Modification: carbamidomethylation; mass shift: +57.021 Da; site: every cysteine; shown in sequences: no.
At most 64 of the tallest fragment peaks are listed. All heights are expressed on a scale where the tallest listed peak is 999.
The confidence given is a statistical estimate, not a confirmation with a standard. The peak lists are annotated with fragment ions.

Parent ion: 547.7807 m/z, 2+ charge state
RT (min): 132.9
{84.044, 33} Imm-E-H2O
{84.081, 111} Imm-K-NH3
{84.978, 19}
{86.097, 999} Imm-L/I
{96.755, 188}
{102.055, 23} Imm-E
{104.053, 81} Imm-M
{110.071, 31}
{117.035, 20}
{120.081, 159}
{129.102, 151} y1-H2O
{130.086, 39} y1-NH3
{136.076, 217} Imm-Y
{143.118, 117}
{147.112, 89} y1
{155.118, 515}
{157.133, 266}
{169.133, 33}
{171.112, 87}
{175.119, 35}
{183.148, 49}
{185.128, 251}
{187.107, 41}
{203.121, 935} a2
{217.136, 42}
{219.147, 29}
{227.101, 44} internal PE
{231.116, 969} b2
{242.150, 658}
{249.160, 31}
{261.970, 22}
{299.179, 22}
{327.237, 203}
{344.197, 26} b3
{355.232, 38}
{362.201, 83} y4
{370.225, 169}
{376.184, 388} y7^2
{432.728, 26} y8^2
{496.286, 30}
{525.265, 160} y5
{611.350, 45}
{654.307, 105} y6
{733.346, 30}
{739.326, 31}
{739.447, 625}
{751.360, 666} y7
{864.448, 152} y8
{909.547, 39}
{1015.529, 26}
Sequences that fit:
- VMLPEYGGTK (99%)
Modifications: none
Chemical formula: C49H79N11O15S
Calculated monoisotopic mass: 1093.5478 Da
Error: -0.9 ppm
Matched intensity: 58%
Backbone bonds with an ion: 6 of 9
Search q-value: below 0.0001
From protein: 10 kDa heat shock protein, mitochondrial (TRIADDRAFT_37293, B3RR12)
Position in protein: 69-78
Precursor neutral mass: 1093.547 Da
Residues the ladder does not order: V1-M2, G7-T9
Another precursor seems to contribute: ALGLPIERPK/2 at m/z 547.34, with b2 185.128, b3 242.150, b4 355.232, y6 739.447, y8 909.547

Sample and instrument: Species of origin: Trichoplax sp. H2. Recorded for this sample: material: whole animals. Digestion was done with trypsin. Fragment spectra were generated by HCD and measured on Q Exactive.